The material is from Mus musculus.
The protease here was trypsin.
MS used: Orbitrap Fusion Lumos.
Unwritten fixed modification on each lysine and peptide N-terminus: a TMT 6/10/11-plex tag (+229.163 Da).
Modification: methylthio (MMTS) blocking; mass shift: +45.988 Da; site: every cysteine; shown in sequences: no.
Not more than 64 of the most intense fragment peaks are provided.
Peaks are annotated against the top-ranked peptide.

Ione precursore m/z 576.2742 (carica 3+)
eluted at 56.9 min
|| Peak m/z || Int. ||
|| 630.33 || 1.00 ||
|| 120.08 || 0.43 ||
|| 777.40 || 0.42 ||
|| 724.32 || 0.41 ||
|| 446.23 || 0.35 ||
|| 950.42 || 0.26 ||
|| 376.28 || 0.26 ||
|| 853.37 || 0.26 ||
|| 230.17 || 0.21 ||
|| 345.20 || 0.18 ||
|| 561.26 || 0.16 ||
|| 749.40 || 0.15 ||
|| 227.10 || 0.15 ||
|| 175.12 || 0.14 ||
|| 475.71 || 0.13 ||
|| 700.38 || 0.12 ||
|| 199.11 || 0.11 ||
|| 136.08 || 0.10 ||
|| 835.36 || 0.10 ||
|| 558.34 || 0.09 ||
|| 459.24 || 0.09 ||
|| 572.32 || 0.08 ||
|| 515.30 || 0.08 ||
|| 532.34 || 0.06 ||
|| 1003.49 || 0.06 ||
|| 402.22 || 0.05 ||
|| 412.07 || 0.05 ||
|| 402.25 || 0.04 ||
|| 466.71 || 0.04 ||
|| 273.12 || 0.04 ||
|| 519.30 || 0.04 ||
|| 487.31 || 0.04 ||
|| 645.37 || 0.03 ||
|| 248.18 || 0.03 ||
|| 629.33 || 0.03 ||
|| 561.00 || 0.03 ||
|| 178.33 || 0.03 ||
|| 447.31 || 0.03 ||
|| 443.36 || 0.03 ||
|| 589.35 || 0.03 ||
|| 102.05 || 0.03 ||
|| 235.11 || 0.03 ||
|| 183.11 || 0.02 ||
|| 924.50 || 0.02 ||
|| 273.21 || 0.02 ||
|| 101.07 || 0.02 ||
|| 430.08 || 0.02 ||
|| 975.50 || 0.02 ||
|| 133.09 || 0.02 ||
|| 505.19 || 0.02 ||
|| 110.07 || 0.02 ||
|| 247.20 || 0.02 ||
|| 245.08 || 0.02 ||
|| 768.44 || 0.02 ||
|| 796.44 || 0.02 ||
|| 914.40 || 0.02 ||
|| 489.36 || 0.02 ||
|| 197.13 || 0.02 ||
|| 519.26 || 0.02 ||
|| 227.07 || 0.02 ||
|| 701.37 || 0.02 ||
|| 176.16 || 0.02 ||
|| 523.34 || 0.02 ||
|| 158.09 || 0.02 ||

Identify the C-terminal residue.
Arginine, symbol R.

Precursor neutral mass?
1725.801 Da; that is (m/z − 1.00728) times 3.

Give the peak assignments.
102.05 Imm-E | 120.08 Imm-F | 136.08 Imm-Y | 158.09 y1-NH3+ | 175.12 y1+ | 199.11 internal PE-CO | 227.10 internal PE | 230.17 intact tag | 273.12 y2-NH3+ | 345.20 b1+ | 402.22 b2+ | 446.23 y4+ | 466.71 y8-H2O++ | 475.71 y8++ | 487.31 a3+ | 505.19 internal PEYD | 515.30 b3+ | 561.26 y5+ | 630.33 b4+ | 724.32 y6+ | 749.40 a5+ | 777.40 b5+ | 835.36 y7-H2O+ | 853.37 y7+ | 950.42 y8+ | 975.50 a7+ | 1003.49 b7+

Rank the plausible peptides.
DGLDFPEYDGVDR - 99%

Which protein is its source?
Calsequestrin-1 (Casq1, O09165), residues 36 to 48.